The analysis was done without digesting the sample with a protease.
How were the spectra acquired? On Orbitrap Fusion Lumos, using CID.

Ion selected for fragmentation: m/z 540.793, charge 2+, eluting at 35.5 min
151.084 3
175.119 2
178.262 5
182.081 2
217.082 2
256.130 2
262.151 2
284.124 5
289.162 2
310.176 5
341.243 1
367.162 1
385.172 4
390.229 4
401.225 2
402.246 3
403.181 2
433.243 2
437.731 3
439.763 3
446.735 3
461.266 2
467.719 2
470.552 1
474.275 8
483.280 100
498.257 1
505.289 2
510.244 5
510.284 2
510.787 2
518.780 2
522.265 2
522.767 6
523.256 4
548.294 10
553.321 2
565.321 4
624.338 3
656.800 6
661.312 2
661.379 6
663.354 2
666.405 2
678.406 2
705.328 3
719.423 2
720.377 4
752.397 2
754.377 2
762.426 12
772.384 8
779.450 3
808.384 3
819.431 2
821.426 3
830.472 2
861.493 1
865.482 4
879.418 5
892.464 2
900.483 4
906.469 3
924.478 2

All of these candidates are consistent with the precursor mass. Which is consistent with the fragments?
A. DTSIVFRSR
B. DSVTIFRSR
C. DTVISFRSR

B
Totals of matched b and y ions: 7 for A, 11 for B and 7 for C.

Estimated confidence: confident
Ions assigned:
* 175.119 = y(1)
* 262.151 = y(2)
* 565.321 = y(4)
* 678.406 = y(5)
* 779.450 = y(6)
* 390.229 = y(6)²⁺
* 439.763 = y(7)²⁺
* 483.280 = y(8)²⁺
* 403.181 = b(4)
* 819.431 = b(7)
* 906.469 = b(8)
* 401.225 = y(3)-NH3
* 548.294 = y(4)-NH3
* 661.379 = y(5)-NH3
* 762.426 = y(6)-NH3
* 861.493 = y(7)-NH3
* 474.275 = y(8)-H2O²⁺
* 284.124 = b(3)-H2O
* 385.172 = b(4)-H2O
* 498.257 = b(5)-H2O